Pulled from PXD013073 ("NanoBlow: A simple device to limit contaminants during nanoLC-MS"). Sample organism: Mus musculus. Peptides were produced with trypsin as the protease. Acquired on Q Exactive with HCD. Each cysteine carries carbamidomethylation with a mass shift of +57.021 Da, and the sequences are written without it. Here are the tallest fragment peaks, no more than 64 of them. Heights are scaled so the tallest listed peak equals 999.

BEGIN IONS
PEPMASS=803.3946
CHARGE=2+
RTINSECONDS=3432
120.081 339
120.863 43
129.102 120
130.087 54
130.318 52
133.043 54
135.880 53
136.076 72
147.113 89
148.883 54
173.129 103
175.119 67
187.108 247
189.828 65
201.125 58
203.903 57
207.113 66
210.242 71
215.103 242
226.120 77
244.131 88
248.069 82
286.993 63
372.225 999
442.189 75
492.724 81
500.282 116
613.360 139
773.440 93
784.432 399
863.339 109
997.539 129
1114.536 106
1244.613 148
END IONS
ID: DVFSCNVGNLQPGAK
Est. probability: 99%
Not ruled out: nothing close
PTMs: only the fixed ones; Error: +8.1 ppm; Share of listed intensity explained: 68%; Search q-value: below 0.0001; Protein match: von Willebrand factor A domain-containing protein 5A (Vwa5a, Q99KC8); Protein positions: 108-122; Protein's organism: Mus musculus; Measured neutral mass: 1604.775 Da; Stretches of unproven order: D1-V2, S4-C5, N6-V7, G8-L10, P12-A14
Ion assignments: y4 at 372.23 | y8 at 784.43 | imm. F at 120.08 | a2 at 187.11 | b2 at 215.10 | y12 at 1244.61 | y10 at 997.54 | y1-H2O at 129.10 | y5 at 500.28 | y1 at 147.11 | int. SC at 248.07 | int. QP at 226.12 | y2-NH3 at 201.13 | imm. C(cam) at 133.04 | y1-NH3 at 130.09